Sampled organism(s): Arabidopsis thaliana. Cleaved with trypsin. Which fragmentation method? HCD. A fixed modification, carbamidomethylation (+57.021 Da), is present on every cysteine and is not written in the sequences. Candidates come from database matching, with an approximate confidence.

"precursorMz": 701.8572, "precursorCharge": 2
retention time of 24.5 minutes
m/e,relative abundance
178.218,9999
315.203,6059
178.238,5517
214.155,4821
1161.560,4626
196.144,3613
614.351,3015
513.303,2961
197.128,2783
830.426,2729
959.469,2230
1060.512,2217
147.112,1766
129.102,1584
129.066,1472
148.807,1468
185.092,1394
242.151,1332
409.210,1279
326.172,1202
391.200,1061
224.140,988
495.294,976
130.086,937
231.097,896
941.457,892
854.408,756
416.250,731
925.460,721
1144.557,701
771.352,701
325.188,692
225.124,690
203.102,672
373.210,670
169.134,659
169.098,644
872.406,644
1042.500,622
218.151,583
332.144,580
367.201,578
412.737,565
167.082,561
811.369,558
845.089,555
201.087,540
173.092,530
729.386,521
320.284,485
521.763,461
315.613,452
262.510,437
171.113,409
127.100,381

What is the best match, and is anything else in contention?
QITTETDTPTPAK [99%]

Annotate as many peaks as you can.
m/z 129.10: y1-18
m/z 130.09: y1-17
m/z 147.11: y1
m/z 169.10: int. PA
m/z 185.09: int. TT-18
m/z 203.10: int. TT
m/z 214.16: a2
m/z 218.15: y2
m/z 224.14: b2-18
m/z 225.12: b2-17
m/z 231.10: int. TE
m/z 242.15: b2
m/z 315.20: y3
m/z 325.19: b3-18
m/z 326.17: b3-17
m/z 332.14: int. TTE
m/z 416.25: y4
m/z 495.29: y5-18
m/z 513.30: y5
m/z 521.76: y10-18^2+
m/z 614.35: y6
m/z 729.39: y7
m/z 771.35: b7-18
m/z 830.43: y8
m/z 872.41: b8-18
m/z 941.46: y9-18
m/z 959.47: y9
m/z 1042.50: y10-18
m/z 1060.51: y10
m/z 1161.56: y11

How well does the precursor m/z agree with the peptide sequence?
Using the theoretical m/z of 701.8566, one obtains an error of +0.8 ppm.

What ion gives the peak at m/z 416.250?
Ion: y4. m/z: 416.250. Corresponds to the last 4 residues (TPAK), charge 1+.